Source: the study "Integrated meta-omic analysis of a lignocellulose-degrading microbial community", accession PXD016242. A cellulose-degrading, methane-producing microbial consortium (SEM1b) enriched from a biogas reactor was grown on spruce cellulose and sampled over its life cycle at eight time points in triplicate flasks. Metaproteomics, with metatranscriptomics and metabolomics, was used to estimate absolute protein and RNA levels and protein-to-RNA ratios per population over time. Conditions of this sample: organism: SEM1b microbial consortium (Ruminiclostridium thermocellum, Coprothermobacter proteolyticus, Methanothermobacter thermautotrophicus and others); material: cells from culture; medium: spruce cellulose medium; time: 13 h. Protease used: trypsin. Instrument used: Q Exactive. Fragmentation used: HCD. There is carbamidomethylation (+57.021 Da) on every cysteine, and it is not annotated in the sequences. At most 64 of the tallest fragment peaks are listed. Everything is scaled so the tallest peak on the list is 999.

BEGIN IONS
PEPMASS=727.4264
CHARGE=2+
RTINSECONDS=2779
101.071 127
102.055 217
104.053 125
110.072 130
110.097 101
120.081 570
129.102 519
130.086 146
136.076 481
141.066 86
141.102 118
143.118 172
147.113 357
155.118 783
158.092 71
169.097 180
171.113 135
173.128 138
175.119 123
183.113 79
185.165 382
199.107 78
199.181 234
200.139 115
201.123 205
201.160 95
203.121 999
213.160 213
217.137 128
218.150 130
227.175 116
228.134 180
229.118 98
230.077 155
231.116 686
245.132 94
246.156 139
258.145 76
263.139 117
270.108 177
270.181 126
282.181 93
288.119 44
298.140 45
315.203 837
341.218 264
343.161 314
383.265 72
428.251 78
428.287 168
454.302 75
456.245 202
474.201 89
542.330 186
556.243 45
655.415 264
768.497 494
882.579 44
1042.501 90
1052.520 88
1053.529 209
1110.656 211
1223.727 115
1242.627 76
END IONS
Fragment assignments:
- 104.053: imm(M)
- 129.102: y1-H2O
- 130.086: y1-NH3
- 147.113: y1
- 200.139: y2-H2O
- 201.123: y2-NH3
- 203.121: a2
- 218.150: y2
- 231.116: b2
- 282.181: internal LPA
- 315.203: y3
- 341.218: internal NII
- 343.161: internal IDN
- 428.287: y4
- 454.302: internal NIIL
- 456.245: internal IDNI
- 474.201: internal MIDN
- 542.330: y5
- 556.243: b5-NH3
- 655.415: y6
- 768.497: y7
- 1110.656: y10
- 1223.727: y11
Top hit: VMIDNIILNLPAK (0.99)
Modifications: none
Elemental formula: C66H116N16O18S
Cleavages seen: 9 of 12
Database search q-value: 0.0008
Source protein: DUF177 domain-containing protein (Cthe_1027, A3DE80)
Protein's organism: Acetivibrio thermocellus
Neutral mass: 1452.838 Da